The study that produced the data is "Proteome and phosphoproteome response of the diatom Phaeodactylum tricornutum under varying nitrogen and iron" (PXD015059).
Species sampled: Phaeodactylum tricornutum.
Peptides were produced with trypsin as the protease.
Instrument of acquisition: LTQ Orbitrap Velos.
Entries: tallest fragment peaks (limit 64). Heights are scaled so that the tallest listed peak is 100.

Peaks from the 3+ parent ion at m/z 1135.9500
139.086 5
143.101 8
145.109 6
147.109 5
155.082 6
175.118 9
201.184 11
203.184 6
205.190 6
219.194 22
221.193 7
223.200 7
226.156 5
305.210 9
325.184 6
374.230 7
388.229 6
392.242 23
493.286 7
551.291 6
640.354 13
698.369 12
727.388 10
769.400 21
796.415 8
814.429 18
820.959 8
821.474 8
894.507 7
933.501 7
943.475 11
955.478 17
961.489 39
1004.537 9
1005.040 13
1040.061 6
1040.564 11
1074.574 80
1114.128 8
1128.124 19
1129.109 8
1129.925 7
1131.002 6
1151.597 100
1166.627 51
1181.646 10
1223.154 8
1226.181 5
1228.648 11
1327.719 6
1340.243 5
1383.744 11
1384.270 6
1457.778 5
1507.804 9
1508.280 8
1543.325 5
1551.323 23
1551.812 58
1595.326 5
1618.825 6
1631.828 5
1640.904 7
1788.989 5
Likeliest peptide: (itraq8)-STFSSFLPGVAGYFGK(itraq8)PVWAFYVNR (99%)
Mods: an iTRAQ 8-plex tag on the N-terminus and an iTRAQ 8-plex tag on K16
Precursor error: +3.2 ppm
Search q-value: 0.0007
Organism: Phaeodactylum tricornutum
Measured neutral mass: 3404.828 Da
Order not fixed by the main ion series: P8-G9, G12-Y13, G15-K16, P17-V18, V23-N24
Fragment annotation: 155.082 = int PG, 175.118 = y1, 305.210 = whole tag, 325.184 = int PGVA, 388.229 = y3, 392.242 = b1, 493.286 = b2, 551.291 = y4, 640.354 = b3, 698.369 = y5, 727.388 = b4, 769.400 = y6, 796.415 = b5-H2O, 814.429 = b5, 820.959 = y11++, 894.507 = y12++, 933.501 = a6, 943.475 = b6-H2O, 955.478 = y7, 961.489 = b6, 1004.537 = y14++, 1005.040 = y14++ 13C, 1040.061 = y15++, 1040.564 = y15++ 13C, 1074.574 = b7, 1128.124 = b16++, 1129.925 = prec-H2O+++, 1151.597 = y9, 1166.627 = y18++, 1223.154 = y19++, 1226.181 = b18++, 1228.648 = b9, 1327.719 = b10, 1340.243 = y21++, 1383.744 = y22++, 1507.804 = y24++, 1618.825 = b13, 1640.904 = y11